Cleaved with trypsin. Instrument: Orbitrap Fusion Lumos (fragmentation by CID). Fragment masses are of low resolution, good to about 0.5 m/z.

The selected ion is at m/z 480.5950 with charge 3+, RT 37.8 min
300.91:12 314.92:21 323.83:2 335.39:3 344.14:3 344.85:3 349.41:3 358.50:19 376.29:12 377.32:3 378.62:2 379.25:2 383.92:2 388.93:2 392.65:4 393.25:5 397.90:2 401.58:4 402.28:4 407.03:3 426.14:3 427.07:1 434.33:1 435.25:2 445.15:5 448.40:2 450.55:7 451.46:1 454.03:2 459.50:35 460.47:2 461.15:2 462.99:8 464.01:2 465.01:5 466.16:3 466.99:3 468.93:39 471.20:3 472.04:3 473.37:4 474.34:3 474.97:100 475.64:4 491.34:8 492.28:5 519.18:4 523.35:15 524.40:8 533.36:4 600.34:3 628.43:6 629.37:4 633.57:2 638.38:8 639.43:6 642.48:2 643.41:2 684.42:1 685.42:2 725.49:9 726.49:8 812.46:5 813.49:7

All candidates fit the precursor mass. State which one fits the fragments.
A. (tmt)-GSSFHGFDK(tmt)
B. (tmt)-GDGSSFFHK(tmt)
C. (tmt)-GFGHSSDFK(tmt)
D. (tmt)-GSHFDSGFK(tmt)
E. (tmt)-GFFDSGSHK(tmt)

Result: C, (tmt)-GFGHSSDFK(tmt). In terms of matched b and y ions, the counts are 7 for A, 5 for B, 14 for C, 5 for D and 4 for E.

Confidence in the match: confident
Peak assignments: y1 (376.29) | y2 (523.35) | y3 (638.38) | y4 (725.49) | y5 (812.46) | b3 (491.34) | b4 (628.43) | b4^2 (314.92) | b5^2 (358.50) | b7^2 (459.50) | y1+i (377.32)